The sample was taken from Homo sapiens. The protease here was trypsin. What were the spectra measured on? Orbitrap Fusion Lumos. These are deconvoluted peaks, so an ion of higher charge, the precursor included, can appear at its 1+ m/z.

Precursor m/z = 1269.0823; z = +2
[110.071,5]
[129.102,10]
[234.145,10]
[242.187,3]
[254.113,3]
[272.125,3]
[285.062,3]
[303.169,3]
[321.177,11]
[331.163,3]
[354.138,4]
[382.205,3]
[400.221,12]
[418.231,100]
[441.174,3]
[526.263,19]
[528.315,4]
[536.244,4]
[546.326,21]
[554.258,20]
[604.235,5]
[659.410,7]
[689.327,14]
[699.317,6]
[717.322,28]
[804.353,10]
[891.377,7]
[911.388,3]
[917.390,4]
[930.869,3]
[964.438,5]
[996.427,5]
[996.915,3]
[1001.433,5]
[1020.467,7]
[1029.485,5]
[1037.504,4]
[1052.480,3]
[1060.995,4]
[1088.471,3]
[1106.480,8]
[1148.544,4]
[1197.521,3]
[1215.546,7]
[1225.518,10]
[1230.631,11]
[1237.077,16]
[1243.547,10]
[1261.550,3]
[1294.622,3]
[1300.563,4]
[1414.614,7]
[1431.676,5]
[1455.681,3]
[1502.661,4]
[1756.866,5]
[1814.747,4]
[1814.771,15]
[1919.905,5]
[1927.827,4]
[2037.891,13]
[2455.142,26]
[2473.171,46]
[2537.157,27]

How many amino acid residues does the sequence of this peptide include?
Number of residues: 23.

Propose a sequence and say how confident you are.
LSSEHYSSQSHGNSM[Oxidation]TELKPSSK
Match probability: 99%
Other contenders: none found

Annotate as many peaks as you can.
110.07 (immonium H), 129.10 (y1-H2O), 234.15 (y2), 242.19 (internal-LK), 254.11 (internal-PSS-H2O), 272.13 (internal-PSS), 303.17 (y3-H2O), 321.18 (y3), 400.22 (y4-H2O), 418.23 (y4), 441.17 (internal-SSEH), 526.26 (a5), 528.32 (y5-H2O), 536.24 (b5-H2O), 546.33 (y5), 554.26 (b5), 659.41 (y6), 689.33 (a6), 699.32 (b6-H2O), 717.32 (b6), 804.35 (b7), 891.38 (b8), 930.87 (b17-H2O++), 996.43 (b18++), 1001.43 (b9-H2O), 1052.48 (y19-NH3++), 1061.00 (y19++), 1088.47 (b10-H2O), 1106.48 (b10), 1215.55 (a11), 1225.52 (b11-H2O), 1230.63 (y12-CH4SO), 1243.55 (b11), 1294.62 (y12), 1300.56 (b12), 1414.61 (b13), 1431.68 (y13), 1814.77 (b17-CH4SO), 1919.91 (y18-CH4SO), 2537.16 (p)

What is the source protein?
AF4/FMR2 family member 4 (AFF4, Q9UHB7), residues 270 to 292.

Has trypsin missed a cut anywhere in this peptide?
Missed sites: 0.

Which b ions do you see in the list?
b5, b6, b7, b8, b10, b11, b12, b13 and b18.